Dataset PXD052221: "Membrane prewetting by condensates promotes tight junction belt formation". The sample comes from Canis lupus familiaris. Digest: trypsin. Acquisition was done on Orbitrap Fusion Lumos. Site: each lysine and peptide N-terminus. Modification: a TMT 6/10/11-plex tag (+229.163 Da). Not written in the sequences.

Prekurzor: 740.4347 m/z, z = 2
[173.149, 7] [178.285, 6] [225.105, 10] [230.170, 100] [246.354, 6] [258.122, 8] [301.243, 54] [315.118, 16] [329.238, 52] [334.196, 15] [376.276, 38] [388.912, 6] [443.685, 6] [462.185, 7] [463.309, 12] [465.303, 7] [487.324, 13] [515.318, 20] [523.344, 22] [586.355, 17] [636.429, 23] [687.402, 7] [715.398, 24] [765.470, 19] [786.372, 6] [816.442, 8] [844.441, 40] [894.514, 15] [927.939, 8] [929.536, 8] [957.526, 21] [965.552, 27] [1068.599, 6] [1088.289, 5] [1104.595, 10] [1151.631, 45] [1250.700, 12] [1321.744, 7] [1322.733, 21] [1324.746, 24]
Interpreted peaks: 376.276 -> y1 +K; 523.344 -> y2 +F; 636.429 -> y3 +L; 765.470 -> y4 +E; 894.514 -> y5 +E; 965.552 -> y6 +A; 1151.631 -> y7 +W; 329.238 -> b1 +V; 515.318 -> b2 +W; 586.355 -> b3 +A; 715.398 -> b4 +E; 844.441 -> b5 +E; 957.526 -> b6 +L; 1104.595 -> b7 +F; 301.243 -> a1; 487.324 -> a2; 687.402 -> a4; 816.442 -> a5; 929.536 -> a6; 258.122 -> WA internal; 230.170 -> tag ion
Putative peptide: VWAEELFK
Conf.: 0.99
Next best: none
PTMs: only the fixed ones | Elemental formula: C66[13C]8H112N12[15N]2O17 | Calculated monoisotopic mass: 1478.8539 Da | Precursor mass error: +0.6 ppm | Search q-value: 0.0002 | Protein's organism: Canis lupus | Neutral mass: 1478.855 Da